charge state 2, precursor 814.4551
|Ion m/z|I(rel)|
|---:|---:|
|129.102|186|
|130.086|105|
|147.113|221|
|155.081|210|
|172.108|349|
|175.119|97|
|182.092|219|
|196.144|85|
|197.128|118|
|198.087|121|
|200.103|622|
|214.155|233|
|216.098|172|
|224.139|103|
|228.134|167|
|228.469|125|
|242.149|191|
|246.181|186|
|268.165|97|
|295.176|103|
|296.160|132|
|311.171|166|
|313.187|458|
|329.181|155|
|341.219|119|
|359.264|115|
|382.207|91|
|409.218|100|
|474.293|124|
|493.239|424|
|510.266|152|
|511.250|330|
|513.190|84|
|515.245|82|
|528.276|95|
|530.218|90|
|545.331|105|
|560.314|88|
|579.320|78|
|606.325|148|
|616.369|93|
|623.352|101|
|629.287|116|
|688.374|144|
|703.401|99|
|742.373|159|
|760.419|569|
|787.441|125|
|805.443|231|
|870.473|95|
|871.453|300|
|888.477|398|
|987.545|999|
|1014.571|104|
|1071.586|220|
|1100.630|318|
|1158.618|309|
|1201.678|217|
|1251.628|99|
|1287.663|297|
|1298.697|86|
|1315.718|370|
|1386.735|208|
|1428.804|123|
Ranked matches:
#1 QAINTIVQGSAADIVK [secure]
Modifications: none
Chemical formula: C70H122N20O24
Share of listed intensity explained: 68%
Protein's organism: Homo sapiens
Precursor neutral mass: 1626.896 Da
Order not fixed by the main ion series: Q1-A2
Matched peaks: 147.113 is y1; 246.181 is y2; 359.264 is y3; 474.293 is y4; 545.331 is y5; 616.369 is y6; 703.401 is y7; 760.419 is y8; 888.477 is y9; 987.545 is y10; 1100.630 is y11; 1201.678 is y12; 1315.718 is y13; 1428.804 is y14; 200.103 is b2; 313.187 is b3; 528.276 is b5; 129.102 is y1-H2O; 130.086 is y1-NH3; 870.473 is y9-H2O; 871.453 is y9-NH3; 1298.697 is y13-NH3; 182.092 is b2-H2O; 295.176 is b3-H2O; 296.160 is b3-NH3; 409.218 is b4-H2O; 510.266 is b5-H2O; 511.250 is b5-NH3; 623.352 is b6-H2O; 1251.628 is b13-H2O; 172.108 is a2; 805.443 is precursor-H2O^2; 198.087 is int NT-H2O; 216.098 is int NT; 228.134 is int IN; 311.171 is int INT-H2O; 329.181 is int INT; 341.219 is int IVQ

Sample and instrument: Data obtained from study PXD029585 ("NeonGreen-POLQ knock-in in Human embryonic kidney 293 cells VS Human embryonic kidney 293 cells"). Sample source (organism): Homo sapiens. Sample details: strain: HEK-293T; material: nuclear extract; extract: mNeonGreen-Trap immunoprecipitation. Protein cleavage by trypsin. Note that the data were acquired on Orbitrap Exploris 480 with HCD fragmentation.